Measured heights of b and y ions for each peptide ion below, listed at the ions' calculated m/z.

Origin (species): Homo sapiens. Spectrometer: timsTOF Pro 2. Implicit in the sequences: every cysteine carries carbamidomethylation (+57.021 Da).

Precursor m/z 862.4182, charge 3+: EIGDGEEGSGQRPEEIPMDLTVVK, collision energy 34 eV
* 451.754 : 818 "y8 2+"
* 559.381 : 616 "y5"
* 601.246 : 824 "b6"
* 674.408 : 376 "y6"
* 721.313 : 714 "b14 2+"
* 730.289 : 376 "b7"
* 763.916 : 954 "y13 2+"
* 827.945 : 999 "y14 2+"
* 842.376 : 571 "b16 2+"
* 856.456 : 571 "y15 2+"
* 899.972 : 726 "y16 2+"
* 902.502 : 169 "y8"
* 928.483 : 441 "y17 2+"
* 993.004 : 564 "y18 2+"
* 1057.525 : 688 "y19 2+"
* 1070.479 : 681 "b20 2+"
* 1086.036 : 298 "y20 2+"
* 1121.002 : 227 "b21 2+"
* 1172.060 : 474 "y22 2+"
* 1370.724 : 500 "y12"

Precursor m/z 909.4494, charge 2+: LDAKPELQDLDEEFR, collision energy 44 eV
* 322.187 : 400 "y2"
* 451.230 : 999 "y3"
* 525.303 : 276 "b5"
* 580.273 : 176 "y4"
* 695.299 : 270 "y5"
* 767.430 : 329 "b7"
* 808.384 : 341 "y6"
* 895.488 : 153 "b8"
* 923.411 : 564 "y7"
* 1051.469 : 323 "y8"
* 1164.553 : 452 "y9"
* 1238.626 : 206 "b11"
* 1293.596 : 476 "y10"
* 1390.649 : 447 "y11"

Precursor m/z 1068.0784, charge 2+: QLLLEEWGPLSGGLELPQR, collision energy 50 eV
* 242.150 : 547 "b2"
* 303.178 : 739 "y2"
* 355.234 : 439 "b3"
* 400.230 : 999 "y3"
* 513.314 : 187 "y4"
* 597.361 : 504 "b5"
* 642.357 : 39 "y5"
* 726.403 : 421 "b6"
* 812.462 : 330 "y7"
* 869.484 : 491 "y8"
* 912.483 : 291 "b7"
* 956.516 : 456 "y9"
* 969.504 : 304 "b8"
* 1166.653 : 109 "y11"
* 1223.674 : 417 "y12"
* 1409.754 : 52 "y13"

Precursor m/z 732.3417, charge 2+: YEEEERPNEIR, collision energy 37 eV
* 288.203 : 999 "y2"
* 293.113 : 778 "b2"
* 422.156 : 702 "b3"
* 531.289 : 734 "y4"
* 551.198 : 588 "b4"
* 628.341 : 594 "y5"
* 680.241 : 999 "b5"
* 784.442 : 569 "y6"
* 836.342 : 461 "b6"
* 1047.438 : 373 "b8"
* 1176.480 : 765 "b9"
* 1289.564 : 619 "b10"